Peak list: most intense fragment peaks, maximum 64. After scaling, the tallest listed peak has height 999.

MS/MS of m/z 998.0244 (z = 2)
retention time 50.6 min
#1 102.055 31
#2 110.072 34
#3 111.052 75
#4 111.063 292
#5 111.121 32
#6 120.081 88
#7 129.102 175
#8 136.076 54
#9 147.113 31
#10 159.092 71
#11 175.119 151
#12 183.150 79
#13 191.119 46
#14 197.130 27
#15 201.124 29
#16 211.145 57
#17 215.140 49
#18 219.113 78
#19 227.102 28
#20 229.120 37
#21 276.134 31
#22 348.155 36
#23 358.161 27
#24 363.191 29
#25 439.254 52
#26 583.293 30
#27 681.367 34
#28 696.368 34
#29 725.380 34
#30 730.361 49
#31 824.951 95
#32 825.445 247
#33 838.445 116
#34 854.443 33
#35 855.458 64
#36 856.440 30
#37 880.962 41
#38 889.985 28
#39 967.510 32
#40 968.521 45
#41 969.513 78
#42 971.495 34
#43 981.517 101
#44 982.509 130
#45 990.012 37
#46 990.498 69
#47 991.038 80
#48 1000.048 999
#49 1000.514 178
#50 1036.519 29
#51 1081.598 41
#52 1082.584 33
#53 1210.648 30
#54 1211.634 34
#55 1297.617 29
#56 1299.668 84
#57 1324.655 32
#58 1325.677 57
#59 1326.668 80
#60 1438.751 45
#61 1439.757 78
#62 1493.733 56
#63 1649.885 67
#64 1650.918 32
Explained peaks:
147.113	y1+ +K
363.191	y3+ +SE
725.380	y6+ +SFK
967.510	y8+ +IE
1324.655	y11+ +DEL
219.113	b2+ +FA
348.155	b3+ +E
129.102	y1-H2O+
191.119	a2+
102.055	immonium E
120.081	immonium F
Best candidate: FAEPILDELIESFKSEK (confidence 0.90)
Calculated monoisotopic mass: 1994.0248 Da | Precursor error: +4.7 ppm | Intensity explained: 12% | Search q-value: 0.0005

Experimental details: Organisms in this study: Nitratidesulfovibrio vulgaris str. Hildenborough and Methanococcus maripaludis S2. Recorded for this sample: treatment: monoculture; material: whole cells; medium: CCMA medium, anaerobic, 37 °C; time: stationary phase. Peptides were produced with trypsin as the protease. The mass spectrometer used was Orbitrap Exploris 480, with HCD as the fragmentation method.